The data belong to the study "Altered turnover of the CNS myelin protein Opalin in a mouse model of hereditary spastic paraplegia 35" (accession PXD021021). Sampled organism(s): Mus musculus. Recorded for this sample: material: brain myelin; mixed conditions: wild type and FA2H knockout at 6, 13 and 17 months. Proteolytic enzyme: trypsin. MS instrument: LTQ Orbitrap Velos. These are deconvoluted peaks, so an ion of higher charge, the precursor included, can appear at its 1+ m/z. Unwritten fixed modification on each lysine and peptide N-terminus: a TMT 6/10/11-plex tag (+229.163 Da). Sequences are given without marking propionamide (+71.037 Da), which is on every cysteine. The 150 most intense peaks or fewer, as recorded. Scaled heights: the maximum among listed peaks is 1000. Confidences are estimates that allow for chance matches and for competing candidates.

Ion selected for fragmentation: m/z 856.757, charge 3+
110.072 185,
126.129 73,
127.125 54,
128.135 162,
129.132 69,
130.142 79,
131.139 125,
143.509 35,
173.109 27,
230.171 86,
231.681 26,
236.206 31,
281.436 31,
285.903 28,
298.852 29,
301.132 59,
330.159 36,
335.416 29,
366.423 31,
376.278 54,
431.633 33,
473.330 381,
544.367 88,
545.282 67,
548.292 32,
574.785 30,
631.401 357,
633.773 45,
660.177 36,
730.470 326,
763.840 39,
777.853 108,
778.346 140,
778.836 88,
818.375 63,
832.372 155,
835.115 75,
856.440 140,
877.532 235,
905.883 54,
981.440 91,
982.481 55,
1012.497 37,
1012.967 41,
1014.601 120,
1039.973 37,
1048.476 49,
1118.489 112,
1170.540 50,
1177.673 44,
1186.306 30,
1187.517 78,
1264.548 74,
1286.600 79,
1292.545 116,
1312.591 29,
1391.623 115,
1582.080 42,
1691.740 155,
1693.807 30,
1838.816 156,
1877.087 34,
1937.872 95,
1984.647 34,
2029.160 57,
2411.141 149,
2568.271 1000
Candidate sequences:
  AEDSGEYHCVYHFVSAPK (99%)
Modifications: only the fixed ones | Calculated monoisotopic mass: 2567.2521 Da | Explained intensity: 72% | Cleavages seen: 13 of 17 | Species: Mus musculus | Order not shown by the fragments: A1-D3, S4-E6
Labelled peaks:
110.072  imm. H
126.129  reporter ion
127.125  reporter ion
128.135  reporter ion
129.132  reporter ion
130.142  reporter ion
131.139  reporter ion
230.171  tag ion
301.132  int. YH
376.278  y(1)
473.330  y(2)
544.367  y(3)
545.282  b(3)
631.401  y(4)
730.470  y(5)
777.853  b(11)^2
818.375  b(6)
877.532  y(6)
981.440  b(7)
1012.497  y(15)^2
1012.967  b(15)^2
1014.601  y(7)
1048.476  b(16)^2
1118.489  b(8)
1177.673  y(8)
1264.548  a(9)
1292.545  b(9)
1391.623  b(10)
1691.740  b(12)
1838.816  b(13)
1937.872  b(14)
2568.271  precursor